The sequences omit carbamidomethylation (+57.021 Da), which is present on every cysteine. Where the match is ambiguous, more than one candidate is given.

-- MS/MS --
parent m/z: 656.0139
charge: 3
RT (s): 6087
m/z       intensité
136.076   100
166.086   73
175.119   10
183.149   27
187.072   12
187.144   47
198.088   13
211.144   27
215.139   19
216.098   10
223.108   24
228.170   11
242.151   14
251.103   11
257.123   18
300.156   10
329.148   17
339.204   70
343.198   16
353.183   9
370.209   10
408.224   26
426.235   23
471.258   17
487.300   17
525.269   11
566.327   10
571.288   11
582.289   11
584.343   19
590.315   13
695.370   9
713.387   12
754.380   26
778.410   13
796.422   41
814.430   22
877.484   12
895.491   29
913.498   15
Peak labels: 166.086 y1; 329.148 y2; 754.380 y6; 215.139 b2; 343.198 b3; 471.258 b4; 584.343 b5; 713.387 b6; 814.430 b7; 913.498 b8; 566.327 b5-H2O; 695.370 b6-H2O; 796.422 b7-H2O; 895.491 b8-H2O; 187.144 a2; 183.149 internal PL-CO; 187.072 internal GE; 198.088 internal QS-H2O; 211.144 internal PL; 216.098 internal QS; 223.108 internal SY-CO; 242.151 internal IQ; 251.103 internal SY; 257.123 internal QQ; 300.156 internal LGE; 339.204 internal PLQ; 370.209 internal IQQ; 426.235 internal PLQS; 136.076 imm(Y)
Best match: TIQQLETVLGEPLQSYF
Probability correct: 99%
Modifications: none; Calculated monoisotopic mass: 1965.0095 Da; Precursor mass error: +5.3 ppm; Matched intensity: 84%; Bond coverage: 10 of 16; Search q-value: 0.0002; Taxon: Homo sapiens; Neutral mass: 1965.020 Da; Order not shown by the fragments: T1-I2, L9-E11, P12-S15

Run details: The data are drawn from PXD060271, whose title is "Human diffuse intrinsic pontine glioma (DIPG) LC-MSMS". Sample from Homo sapiens. Proteins were digested with trypsin. Note that the data were acquired on Q Exactive HF with HCD fragmentation.